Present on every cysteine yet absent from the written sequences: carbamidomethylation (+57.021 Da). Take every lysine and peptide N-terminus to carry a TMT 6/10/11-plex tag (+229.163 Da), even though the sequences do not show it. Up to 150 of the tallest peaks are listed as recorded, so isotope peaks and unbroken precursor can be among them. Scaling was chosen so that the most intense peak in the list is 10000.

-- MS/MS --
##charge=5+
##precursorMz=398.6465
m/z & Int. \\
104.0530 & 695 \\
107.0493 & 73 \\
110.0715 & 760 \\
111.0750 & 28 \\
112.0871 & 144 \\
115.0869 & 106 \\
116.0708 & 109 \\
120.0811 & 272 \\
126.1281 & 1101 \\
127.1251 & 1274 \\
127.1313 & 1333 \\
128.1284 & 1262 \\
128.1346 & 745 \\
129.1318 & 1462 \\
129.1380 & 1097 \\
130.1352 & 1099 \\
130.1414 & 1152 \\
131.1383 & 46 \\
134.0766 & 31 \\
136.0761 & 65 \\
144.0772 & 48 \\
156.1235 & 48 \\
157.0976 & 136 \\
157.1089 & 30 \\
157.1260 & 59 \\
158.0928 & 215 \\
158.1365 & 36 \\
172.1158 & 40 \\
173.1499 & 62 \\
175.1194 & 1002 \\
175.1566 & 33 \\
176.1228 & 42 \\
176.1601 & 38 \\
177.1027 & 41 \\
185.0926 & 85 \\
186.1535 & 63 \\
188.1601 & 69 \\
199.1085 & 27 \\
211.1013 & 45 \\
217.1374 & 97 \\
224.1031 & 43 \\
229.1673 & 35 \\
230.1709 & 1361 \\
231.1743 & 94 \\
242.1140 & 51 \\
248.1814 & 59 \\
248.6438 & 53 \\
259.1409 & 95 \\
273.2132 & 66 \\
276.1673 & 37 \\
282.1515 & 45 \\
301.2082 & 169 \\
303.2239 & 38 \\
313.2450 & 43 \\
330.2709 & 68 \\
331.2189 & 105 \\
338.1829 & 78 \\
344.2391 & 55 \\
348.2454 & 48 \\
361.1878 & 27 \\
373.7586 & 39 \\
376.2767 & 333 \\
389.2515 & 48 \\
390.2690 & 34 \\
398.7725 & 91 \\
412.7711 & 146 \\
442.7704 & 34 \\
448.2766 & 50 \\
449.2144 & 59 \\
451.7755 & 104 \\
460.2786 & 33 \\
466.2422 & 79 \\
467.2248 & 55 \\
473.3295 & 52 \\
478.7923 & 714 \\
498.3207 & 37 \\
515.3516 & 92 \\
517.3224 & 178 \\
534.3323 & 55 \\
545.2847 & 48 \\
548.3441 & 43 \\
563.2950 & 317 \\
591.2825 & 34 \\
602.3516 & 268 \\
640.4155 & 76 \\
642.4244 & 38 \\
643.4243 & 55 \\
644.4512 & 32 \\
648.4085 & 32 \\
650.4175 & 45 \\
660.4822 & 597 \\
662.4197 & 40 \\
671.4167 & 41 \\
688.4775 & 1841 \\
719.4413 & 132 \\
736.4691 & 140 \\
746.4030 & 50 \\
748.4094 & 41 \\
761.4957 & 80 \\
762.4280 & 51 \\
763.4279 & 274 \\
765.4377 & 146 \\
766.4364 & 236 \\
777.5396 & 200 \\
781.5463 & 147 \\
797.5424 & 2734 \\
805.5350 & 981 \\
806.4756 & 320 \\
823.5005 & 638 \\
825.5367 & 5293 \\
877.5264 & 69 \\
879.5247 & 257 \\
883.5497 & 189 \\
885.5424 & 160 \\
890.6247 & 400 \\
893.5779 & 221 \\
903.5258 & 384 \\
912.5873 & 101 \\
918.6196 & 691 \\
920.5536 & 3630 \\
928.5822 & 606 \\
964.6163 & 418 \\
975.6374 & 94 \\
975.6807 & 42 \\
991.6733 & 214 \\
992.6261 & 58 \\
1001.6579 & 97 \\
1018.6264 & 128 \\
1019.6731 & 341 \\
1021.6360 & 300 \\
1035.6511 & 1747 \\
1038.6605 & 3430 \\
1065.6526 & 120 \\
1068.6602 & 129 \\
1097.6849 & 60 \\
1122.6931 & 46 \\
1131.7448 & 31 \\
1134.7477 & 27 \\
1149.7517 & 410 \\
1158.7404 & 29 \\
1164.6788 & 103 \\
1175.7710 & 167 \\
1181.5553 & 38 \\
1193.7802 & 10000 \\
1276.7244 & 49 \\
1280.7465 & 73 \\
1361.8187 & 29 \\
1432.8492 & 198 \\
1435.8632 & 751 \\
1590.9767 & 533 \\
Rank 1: TKHMLPSGFRK, probability 99%
PTMs: only the fixed ones
Elemental formula: C82[13C]12H156N21[15N]3O20S
Calculated monoisotopic mass: 1988.1962 Da
Intensity explained: 52%
Source protein: Large ribosomal subunit protein eL32 (RPL32, P62910)
Neutral mass: 1988.196 Da
Residues the ladder does not order: G8-R10
Assigned peaks: [(104.0530, "imm. M"), (110.0715, "imm. H"), (111.0750, "imm. H 13C"), (112.0871, "imm. R-NH3"), (120.0811, "imm. F"), (126.1281, "tag reporter"), (127.1251, "tag reporter"), (127.1313, "tag reporter"), (128.1284, "tag reporter"), (128.1346, "tag reporter"), (129.1318, "tag reporter"), (129.1380, "tag reporter"), (130.1352, "tag reporter"), (130.1414, "tag reporter"), (131.1383, "tag reporter"), (157.0976, "int PS-CO"), (185.0926, "int PS"), (224.1031, "int PSG-H2O"), (230.1709, "cleaved tag"), (231.1743, "cleaved tag 13C"), (242.1140, "int PSG"), (303.2239, "a1"), (331.2189, "b1"), (376.2767, "y1"), (451.7755, "y6-H2O²⁺"), (478.7923, "b4²⁺"), (515.3516, "y2-NH3"), (517.3224, "y7²⁺"), (545.2847, "int PSGFR"), (660.4822, "a2"), (662.4197, "y3-NH3"), (688.4775, "b2"), (719.4413, "y4-NH3"), (736.4691, "y4"), (797.5424, "a3"), (806.4756, "y5-NH3"), (823.5005, "y5"), (825.5367, "b3"), (903.5258, "y6-NH3"), (920.5536, "y6"), (1164.6788, "y8")]

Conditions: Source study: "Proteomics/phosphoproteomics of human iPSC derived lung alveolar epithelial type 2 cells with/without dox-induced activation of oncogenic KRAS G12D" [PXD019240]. Biological source: Homo sapiens. The digest was prepared with trypsin. Which instrument? Q Exactive HF-X. These are deconvoluted peaks, so an ion of higher charge, the precursor included, can appear at its 1+ m/z.